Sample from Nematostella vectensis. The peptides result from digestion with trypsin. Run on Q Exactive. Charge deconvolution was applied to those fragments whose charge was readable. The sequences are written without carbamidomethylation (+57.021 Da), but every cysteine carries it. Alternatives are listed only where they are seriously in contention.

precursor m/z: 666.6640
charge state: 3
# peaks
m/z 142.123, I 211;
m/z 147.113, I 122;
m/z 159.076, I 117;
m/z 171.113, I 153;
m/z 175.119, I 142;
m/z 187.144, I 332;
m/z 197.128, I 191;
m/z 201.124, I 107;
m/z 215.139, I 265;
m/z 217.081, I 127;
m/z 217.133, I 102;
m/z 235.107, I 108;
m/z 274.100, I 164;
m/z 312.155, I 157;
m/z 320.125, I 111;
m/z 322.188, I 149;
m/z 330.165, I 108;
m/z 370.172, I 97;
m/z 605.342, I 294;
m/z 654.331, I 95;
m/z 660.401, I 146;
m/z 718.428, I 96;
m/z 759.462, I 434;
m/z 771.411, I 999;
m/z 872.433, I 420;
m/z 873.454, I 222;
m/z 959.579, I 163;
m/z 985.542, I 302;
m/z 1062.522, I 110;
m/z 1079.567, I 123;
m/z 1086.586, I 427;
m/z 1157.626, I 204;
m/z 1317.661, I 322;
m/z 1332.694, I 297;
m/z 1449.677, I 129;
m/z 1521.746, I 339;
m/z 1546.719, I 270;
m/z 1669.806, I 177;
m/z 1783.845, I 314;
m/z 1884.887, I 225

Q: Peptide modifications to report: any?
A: No, there is none to report.

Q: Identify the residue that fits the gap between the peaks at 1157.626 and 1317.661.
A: The match is cysteine (C) with carbamidomethylation: gap 160.035, residue mass 160.031.

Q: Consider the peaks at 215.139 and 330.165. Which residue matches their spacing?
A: The gap equals 115.026 and corresponds to aspartate (D), which has a residue mass of 115.027.

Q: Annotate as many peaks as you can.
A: 175.119 (y_1), 771.411 (y_6), 985.542 (y_8), 1086.586 (y_9), 1157.626 (y_10), 1317.661 (y_11), 1521.746 (y_13), 1783.845 (y_15), 1884.887 (y_16), 215.139 (b_2), 330.165 (b_3), 197.128 (b_2-H2O), 312.155 (b_3-H2O), 187.144 (a_2), 217.081 (internal TD), 320.125 (internal DFG)

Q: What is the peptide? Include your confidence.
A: LTDFGFCATITPEQNKR
Probability: 0.99

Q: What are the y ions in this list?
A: y1, y6, y8, y9, y10, y11, y13, y15 and y16.